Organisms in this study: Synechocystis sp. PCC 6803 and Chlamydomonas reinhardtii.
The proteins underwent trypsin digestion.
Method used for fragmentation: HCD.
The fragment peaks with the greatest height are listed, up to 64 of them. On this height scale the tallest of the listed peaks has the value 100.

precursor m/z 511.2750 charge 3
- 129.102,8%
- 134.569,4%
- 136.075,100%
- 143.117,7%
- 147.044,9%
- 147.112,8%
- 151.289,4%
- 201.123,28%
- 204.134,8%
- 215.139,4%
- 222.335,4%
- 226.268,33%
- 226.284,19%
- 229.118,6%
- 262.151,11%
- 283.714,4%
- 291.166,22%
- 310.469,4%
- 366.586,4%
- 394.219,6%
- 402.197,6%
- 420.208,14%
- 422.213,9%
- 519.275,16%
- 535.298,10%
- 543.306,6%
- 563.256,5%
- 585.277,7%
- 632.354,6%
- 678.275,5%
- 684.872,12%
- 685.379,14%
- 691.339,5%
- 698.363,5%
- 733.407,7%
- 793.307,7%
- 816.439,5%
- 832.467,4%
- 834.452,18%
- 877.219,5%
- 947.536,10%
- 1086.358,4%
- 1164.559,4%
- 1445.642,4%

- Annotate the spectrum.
  147.112: y1
204.134: y2
291.166: y3
420.208: y4
519.275: y5
632.354: y6
733.407: y7
834.452: y8
947.536: y9
684.872: y13^2
585.277: b5
698.363: b6
129.102: y1-18
402.197: y4-18
816.439: y8-18
201.123: int VE-28
215.139: int IT
229.118: int VE
422.213: int GLNH
136.075: imm. Y
685.379: y13^2 M+1

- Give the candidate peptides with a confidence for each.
  * YGLNHITTLVESGK | 0.99

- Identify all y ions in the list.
  y1, y2, y3, y4, y5, y6, y7, y8, y9 and y13.